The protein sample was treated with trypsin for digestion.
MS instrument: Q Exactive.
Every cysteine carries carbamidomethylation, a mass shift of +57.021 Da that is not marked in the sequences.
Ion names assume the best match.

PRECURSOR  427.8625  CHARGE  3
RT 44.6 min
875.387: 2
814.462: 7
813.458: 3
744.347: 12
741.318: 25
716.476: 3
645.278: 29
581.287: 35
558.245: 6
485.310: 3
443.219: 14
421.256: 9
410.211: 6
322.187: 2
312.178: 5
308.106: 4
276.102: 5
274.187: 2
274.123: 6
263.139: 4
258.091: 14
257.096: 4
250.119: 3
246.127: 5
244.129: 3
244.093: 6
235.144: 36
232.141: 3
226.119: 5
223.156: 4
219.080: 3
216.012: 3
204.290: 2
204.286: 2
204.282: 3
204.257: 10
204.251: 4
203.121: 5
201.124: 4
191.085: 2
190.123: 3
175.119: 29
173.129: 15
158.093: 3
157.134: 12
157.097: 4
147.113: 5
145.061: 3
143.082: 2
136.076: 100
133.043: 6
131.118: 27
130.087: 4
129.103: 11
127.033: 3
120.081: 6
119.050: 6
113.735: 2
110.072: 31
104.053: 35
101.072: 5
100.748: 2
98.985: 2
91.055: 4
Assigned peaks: 104.05 imm(M); 110.07 imm(H); 129.10 int(VG-CO); 136.08 imm(Y); 145.06 int(GS); 157.10 int(VG); 158.09 y(1)-NH3; 175.12 y(1); 191.09 int(SM-CO); 219.08 int(SM); 226.12 int(VGS-H2O); 235.14 a(2); 244.13 int(VGS); 258.09 int(GSM-H2O); 263.14 b(2); 276.10 int(GSM); 312.18 y(2); 443.22 y(3); 558.25 y(4); 645.28 y(5); 744.35 y(6); 875.39 y(7)
Best match: YVGSMVSDMHR
Estimated probability: 99%
Error: +1.2 ppm
Explained intensity: 57%
Backbone bonds with an ion: 8 of 10
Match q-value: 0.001
Stretches of unproven order: Y1-V2, G3-S4